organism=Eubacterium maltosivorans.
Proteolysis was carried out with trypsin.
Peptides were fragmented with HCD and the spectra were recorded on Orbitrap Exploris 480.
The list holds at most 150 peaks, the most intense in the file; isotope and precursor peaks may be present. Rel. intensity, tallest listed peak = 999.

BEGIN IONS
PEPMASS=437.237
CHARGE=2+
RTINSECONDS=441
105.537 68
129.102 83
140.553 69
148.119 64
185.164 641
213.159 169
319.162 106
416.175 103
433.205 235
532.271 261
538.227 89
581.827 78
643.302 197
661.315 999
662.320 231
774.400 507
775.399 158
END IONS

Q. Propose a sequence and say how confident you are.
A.
#1 VLEVNGDK (confidence 99%)

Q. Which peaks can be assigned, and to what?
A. 661.315 [y6], 185.164 [a2], 774.400 [y7], 532.271 [y5], 433.205 [y4], 662.320 [y6 isotope], 643.302 [y6-18], 213.159 [b2], 775.399 [y7 isotope], 319.162 [y3], 416.175 [y4-17], 129.102 [y1-18]

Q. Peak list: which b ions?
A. b2.

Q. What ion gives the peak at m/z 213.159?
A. m/z 213.159 is identified as b2, representing the first 2 residues (VL), charge 1+.

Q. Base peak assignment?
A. Identity of m/z 661.315: y6 - the last 6 residues (EVNGDK), charge 1+.